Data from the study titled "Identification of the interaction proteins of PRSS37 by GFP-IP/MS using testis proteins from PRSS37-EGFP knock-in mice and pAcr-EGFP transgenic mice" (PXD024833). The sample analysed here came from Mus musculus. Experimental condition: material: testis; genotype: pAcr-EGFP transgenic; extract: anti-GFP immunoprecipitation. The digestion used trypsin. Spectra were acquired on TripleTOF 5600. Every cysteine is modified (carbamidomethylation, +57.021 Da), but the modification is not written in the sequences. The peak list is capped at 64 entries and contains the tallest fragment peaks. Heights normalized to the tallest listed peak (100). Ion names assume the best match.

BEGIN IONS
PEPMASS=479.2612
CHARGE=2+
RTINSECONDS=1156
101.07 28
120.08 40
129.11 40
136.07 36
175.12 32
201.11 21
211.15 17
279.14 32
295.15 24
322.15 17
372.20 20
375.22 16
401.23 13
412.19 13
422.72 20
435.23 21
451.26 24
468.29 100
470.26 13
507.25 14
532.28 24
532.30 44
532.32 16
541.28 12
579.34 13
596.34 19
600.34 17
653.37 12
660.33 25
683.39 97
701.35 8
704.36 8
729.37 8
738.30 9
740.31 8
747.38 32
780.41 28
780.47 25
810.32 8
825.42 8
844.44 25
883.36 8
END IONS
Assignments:
  175.12 y1+
  211.15 b2+
  322.15 y2+
  422.72 y7++
  435.23 y3+
  468.29 y4-CH4SO+
  470.26 prec-H2O++
  532.30 y4+
  683.39 y6-CH4SO+
  729.37 y6-H2O+
  747.38 y6+
  844.44 y7+
Call: IPSQPLM(+15.99)R
Reliability: 99%
Modifications: oxidation on M7 | Monoisotopic mass: 956.5113 Da | Precursor error: -3.6 ppm | Explained intensity: 43% | Backbone bonds with an ion: 6 of 7 | Protein: Acrosomal protein KIAA1210 (Kiaa1210, E9Q0C6) | Position in protein: 1054-1061 | Residues whose order the peaks leave open: S3-Q4